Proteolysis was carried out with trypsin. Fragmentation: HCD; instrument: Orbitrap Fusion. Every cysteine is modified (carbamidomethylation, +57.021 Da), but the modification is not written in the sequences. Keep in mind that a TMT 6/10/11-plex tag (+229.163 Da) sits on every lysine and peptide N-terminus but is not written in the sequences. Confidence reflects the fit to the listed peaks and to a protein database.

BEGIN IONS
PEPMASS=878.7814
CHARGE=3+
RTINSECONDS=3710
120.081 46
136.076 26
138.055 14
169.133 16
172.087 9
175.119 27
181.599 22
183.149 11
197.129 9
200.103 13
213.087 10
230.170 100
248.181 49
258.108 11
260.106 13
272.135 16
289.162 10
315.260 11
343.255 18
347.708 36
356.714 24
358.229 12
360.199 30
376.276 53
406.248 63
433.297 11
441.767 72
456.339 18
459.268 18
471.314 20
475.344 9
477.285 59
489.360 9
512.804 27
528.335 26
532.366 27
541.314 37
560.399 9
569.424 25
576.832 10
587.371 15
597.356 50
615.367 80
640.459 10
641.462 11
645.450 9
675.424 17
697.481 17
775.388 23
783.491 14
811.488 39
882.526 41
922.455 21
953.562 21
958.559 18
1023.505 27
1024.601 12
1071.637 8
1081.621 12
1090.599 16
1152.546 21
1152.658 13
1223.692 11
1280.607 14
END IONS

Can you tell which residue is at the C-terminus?
Arginine (R)

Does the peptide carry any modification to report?
None.

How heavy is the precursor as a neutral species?
Computed: 2633.322 Da. Method: (m/z − 1.00728) × 3.

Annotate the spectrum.
175.119: y1; 289.162: y2; 360.199: y3; 459.268: y4; 775.388: y7; 922.455: y8; 1023.505: y9; 1152.546: y10; 1280.607: y11; 358.229: b2; 471.314: b3; 528.335: b4; 615.367: b5; 811.488: b7; 882.526: b8; 953.562: b9; 1024.601: b10; 1081.621: b11; 1152.658: b12; 1223.692: b13; 272.135: y2-NH3; 541.314: y5-NH3; 597.356: b5-H2O; 587.371: a5; 783.491: a7; 169.133: internal PV-CO; 197.129: internal PV; 200.103: internal AAG; 258.108: internal QE; 260.106: internal MQ; 120.081: imm. F; 230.170: whole tag

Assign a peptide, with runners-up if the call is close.
  GALGSPVAAAGAAMQETFGCVVANR (99%)
Likely interfering peptide: LLLAGYDDFNCNIWDAM[+15.9949]K (3+, m/z 878.44): 376.276: y1; 456.339: b2; 569.424: b3; 640.459: b4; 697.481: b5; 1090.599: b8